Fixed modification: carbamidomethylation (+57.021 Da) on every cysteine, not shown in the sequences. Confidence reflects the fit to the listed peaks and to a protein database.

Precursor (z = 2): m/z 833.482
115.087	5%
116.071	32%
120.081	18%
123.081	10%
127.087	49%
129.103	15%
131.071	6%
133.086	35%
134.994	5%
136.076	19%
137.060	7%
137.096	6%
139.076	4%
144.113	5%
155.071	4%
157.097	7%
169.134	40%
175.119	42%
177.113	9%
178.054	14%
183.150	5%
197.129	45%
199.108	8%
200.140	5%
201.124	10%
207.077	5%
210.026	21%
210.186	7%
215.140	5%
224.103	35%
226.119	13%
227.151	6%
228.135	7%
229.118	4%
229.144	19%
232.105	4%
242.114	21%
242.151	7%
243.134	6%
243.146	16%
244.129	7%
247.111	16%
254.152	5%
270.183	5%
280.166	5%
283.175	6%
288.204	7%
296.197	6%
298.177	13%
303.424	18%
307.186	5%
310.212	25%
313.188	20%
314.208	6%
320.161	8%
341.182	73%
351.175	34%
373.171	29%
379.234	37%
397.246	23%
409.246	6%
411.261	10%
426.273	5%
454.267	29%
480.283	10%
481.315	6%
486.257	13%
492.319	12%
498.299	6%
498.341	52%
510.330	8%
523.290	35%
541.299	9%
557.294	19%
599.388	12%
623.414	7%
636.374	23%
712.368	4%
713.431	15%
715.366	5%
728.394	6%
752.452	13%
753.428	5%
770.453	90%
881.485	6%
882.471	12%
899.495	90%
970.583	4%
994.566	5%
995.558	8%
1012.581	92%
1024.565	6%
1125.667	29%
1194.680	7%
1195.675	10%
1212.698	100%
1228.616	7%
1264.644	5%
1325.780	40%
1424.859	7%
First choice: [+43.0058]-TPVISLLEGNTPLIR
Posterior probability: 90%
Modified residues: carbamylation on the N-terminus; Molecular formula: C74H128N20O23; Matched intensity: 61%; Backbone bonds with an ion: 12 of 14; Measured neutral mass: 1664.949 Da
Annotated peaks:
1212.698	y11
1012.581	y9
899.495	y8
770.453	y7
341.182	b3
498.341	y4
197.129	int(PV)
175.119	y1
169.134	int(PV-CO)
1325.780	y12
523.290	b5-H2O
224.103	b2-H2O
1125.667	y10
454.267	b4
310.212	int(PVI)
636.374	b6-H2O
397.246	int(PVIS)
242.114	b2
313.188	a3
713.431	y6
882.471	y8-NH3
599.388	y5
201.124	int(IS)
1195.675	y11-NH3
541.299	b5
995.558	y9-NH3
199.108	int(TP)
510.330	int(PVISL)
1194.680	y11-H2O
288.204	y2
1424.859	y13
623.414	int(PVISLL)
296.197	int(ISL-H2O)
881.485	y8-H2O
243.134	int(LE)
481.315	y4-NH3
314.208	int(ISL)
753.428	y7-NH3
426.273	a4
994.566	y9-H2O
215.140	int(LE-CO)

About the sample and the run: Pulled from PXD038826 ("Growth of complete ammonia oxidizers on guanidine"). Taxon: Candidatus Nitrospira inopinata. Protease: trypsin. Fragmentation by HCD; spectra measured on Q Exactive HF.